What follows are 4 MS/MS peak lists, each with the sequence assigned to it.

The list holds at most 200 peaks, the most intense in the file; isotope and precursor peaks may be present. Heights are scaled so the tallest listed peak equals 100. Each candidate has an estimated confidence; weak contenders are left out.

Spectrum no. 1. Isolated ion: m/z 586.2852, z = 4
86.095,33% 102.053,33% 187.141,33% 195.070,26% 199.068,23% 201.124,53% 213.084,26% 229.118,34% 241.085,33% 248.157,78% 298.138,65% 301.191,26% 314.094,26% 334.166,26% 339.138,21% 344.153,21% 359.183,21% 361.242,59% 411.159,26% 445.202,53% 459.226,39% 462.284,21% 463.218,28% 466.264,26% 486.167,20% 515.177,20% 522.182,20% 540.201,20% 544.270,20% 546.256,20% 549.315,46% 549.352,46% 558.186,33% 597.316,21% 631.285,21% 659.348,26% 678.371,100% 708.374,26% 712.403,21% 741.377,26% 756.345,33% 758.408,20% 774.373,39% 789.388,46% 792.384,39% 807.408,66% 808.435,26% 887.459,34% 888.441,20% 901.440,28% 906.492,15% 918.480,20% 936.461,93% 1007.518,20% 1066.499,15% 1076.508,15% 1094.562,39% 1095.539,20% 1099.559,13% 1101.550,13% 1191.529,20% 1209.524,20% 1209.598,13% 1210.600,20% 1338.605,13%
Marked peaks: 248.157 [y2], 361.242 [y3], 462.284 [y4], 549.315 [y5], 678.371 [y6], 807.408 [y7], 936.461 [y8], 1209.524 [y11], 1338.605 [y12], 229.118 [b2], 792.384 [b7], 789.388 [y7-H2O], 1076.508 [y10-H2O], 1191.529 [y11-H2O], 298.138 [b3-H2O], 544.270 [b5-H2O], 774.373 [b7-H2O], 887.459 [b8-H2O], 201.124 [a2], 463.218 [internal-ESVF], 86.095 [imm L/I]
Proposed peptides:
1. VESVFETLVEDSAEEESTLTK (0.98)
Monoisotopic mass: 2341.1060 Da
Error: +2.4 ppm
Bonds covered: 11 of 20

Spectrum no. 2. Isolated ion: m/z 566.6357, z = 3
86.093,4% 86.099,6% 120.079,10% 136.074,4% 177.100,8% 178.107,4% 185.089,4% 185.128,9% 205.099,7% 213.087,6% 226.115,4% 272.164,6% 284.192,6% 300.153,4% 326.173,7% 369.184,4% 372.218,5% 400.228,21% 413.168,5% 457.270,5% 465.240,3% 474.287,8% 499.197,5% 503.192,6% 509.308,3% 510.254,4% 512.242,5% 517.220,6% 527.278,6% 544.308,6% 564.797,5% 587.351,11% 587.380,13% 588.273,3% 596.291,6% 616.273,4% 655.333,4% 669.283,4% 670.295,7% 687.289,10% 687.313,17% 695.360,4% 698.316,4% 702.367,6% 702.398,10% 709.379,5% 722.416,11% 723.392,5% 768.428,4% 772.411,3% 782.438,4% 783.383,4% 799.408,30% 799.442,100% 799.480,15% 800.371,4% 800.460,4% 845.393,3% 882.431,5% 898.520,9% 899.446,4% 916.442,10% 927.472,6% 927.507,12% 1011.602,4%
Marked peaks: 474.287 [y3], 702.398 [y5], 799.442 [y6], 400.228 [y6²⁺], 898.520 [y7], 1011.602 [y8], 185.128 [b2], 284.192 [b3], 527.278 [b5], 687.313 [b6], 510.254 [b5-NH3], 670.295 [b6-NH3], 783.383 [b7-NH3], 882.431 [b8-NH3], 213.087 [internal-PD], 326.173 [internal-PDL], 503.192 [internal-VENC(+57.02)], 86.099 [imm L/I]
Proposed peptides:
1. ALVENC(+57.02)LVPDLWIR (0.99)
Monoisotopic mass: 1696.8971 Da
Error: -6.9 ppm
Bonds covered: 8 of 13

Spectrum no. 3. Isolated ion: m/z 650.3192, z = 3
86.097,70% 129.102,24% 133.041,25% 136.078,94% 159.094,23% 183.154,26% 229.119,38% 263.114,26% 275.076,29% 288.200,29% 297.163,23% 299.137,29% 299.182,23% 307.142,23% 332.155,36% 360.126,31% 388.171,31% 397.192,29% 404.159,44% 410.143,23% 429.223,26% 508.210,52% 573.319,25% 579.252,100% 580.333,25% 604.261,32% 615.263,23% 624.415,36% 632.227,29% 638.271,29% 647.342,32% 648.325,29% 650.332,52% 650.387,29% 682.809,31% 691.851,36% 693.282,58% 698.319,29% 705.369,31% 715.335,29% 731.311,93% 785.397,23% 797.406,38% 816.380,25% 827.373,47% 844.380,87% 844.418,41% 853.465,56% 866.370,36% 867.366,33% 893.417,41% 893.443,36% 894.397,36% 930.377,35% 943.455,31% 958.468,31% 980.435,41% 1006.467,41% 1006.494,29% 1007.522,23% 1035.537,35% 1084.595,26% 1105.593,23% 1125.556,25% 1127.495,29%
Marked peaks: 307.142 [y2], 508.210 [y4], 579.252 [y5], 693.282 [y6], 893.417 [y8], 1006.494 [y9], 731.311 [b6], 844.380 [b7], 943.455 [b8], 129.102 [y1-H2O], 404.159 [y3-NH3], 827.373 [b7-NH3], 1125.556 [b10-H2O], 86.097 [imm L/I]
Proposed peptides:
1. VLEDC(+57.02)NIVLSLNASNC(+57.02)K (0.90)
Monoisotopic mass: 1947.9394 Da
Error: -1.9 ppm
Bonds covered: 8 of 16

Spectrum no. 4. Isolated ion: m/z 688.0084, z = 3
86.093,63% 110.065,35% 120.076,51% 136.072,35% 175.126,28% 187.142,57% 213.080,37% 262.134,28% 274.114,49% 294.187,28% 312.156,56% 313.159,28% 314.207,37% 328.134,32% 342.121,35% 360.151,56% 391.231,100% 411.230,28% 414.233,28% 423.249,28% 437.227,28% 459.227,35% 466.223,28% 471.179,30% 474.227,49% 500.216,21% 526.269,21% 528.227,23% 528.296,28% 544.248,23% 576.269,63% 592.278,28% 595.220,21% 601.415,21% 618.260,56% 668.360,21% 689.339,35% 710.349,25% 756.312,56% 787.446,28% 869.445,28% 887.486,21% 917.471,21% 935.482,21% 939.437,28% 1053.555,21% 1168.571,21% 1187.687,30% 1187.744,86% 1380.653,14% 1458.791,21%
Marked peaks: 294.187 [y2], 391.231 [y3], 411.230 [y7²⁺], 935.482 [y8], 471.179 [b4], 618.260 [b5], 917.471 [y8-H2O]
Proposed peptides:
1. (-17.03)-QFPDFVPVDVNTDTIPFK (0.90)
Monoisotopic mass: 2061.0095 Da
Error: -3.0 ppm
Bonds covered: 6 of 17

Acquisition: Source species: Homo sapiens. The protease used was trypsin. The data come from TripleTOF 5600.